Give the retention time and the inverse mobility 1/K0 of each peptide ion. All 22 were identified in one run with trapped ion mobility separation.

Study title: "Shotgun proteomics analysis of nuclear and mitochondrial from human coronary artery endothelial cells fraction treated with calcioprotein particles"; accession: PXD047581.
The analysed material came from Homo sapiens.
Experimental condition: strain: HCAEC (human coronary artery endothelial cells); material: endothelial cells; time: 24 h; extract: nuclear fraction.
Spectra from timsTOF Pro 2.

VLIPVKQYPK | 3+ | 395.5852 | 18.1 min | 0.779
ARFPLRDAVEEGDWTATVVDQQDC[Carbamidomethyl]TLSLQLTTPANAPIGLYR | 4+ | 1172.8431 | 49.1 min | 1.019
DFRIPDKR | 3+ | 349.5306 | 11.4 min | 0.675
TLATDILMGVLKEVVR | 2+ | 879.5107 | 53.7 min | 1.168
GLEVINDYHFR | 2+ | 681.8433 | 27.9 min | 1.002
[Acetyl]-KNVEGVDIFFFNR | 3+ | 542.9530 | 40.9 min | 0.810
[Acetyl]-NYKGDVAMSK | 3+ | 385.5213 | 18.3 min | 0.706
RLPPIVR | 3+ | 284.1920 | 11.0 min | 0.677
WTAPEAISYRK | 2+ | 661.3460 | 18.4 min | 0.945
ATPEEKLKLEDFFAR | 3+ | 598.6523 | 32.7 min | 0.853
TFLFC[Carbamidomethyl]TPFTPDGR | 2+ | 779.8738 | 45.6 min | 1.039
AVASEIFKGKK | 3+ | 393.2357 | 9.6 min | 0.686
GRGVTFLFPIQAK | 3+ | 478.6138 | 36.6 min | 0.795
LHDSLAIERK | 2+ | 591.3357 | 9.1 min | 0.940
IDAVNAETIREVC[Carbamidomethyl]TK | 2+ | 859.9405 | 21.2 min | 1.133
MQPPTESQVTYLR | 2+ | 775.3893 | 24.3 min | 1.030
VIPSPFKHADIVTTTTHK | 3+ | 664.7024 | 20.4 min | 0.934
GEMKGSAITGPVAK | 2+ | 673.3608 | 10.8 min | 0.965
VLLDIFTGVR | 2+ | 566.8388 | 45.5 min | 0.868
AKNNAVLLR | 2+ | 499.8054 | 9.1 min | 0.839
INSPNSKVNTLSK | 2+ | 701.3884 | 9.3 min | 0.978
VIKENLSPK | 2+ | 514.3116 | 8.9 min | 0.870